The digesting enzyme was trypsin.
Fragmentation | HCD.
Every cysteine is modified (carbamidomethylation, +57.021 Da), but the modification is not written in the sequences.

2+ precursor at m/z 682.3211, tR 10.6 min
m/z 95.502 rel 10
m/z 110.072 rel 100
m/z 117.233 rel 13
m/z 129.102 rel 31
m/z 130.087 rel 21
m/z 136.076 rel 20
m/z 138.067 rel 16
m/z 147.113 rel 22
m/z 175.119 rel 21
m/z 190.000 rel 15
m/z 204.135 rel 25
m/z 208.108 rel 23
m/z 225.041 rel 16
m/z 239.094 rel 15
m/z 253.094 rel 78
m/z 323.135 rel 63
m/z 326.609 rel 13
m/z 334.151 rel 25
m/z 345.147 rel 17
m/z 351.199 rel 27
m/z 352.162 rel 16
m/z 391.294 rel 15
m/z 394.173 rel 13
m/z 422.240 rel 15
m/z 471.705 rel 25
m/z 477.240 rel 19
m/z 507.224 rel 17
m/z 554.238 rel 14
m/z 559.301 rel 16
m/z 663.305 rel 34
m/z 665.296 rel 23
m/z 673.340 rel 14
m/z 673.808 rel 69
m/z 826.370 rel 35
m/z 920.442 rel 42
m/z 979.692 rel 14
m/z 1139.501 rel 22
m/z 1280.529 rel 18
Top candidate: HDVMAHNHAFGK
Estimated probability: 99%
Modifications: none
Elemental formula: C59H86N20O16S
Precursor error: +1.8 ppm
Share of listed intensity explained: 53%
Neutral mass: 1362.628 Da
Stretches of unproven order: H1-D2, M4-A5
Matched peaks:
- y1 +K, 147.113
- y2 +G, 204.135
- y3 +F, 351.199
- y4 +A, 422.240
- y5 +H, 559.301
- y6 +N, 673.340
- b2 +HD, 253.094
- b3 +V, 352.162
- b5 +MA, 554.238
- b8^2+ +HNH, 471.705
- b9^2+ +A, 507.224
- y1-H2O, 129.102
- y1-NH3, 130.087
- b3-H2O, 334.151
- b7-H2O^2+, 394.173
- precursor-NH3^2+, 673.808
- imm. H, 110.072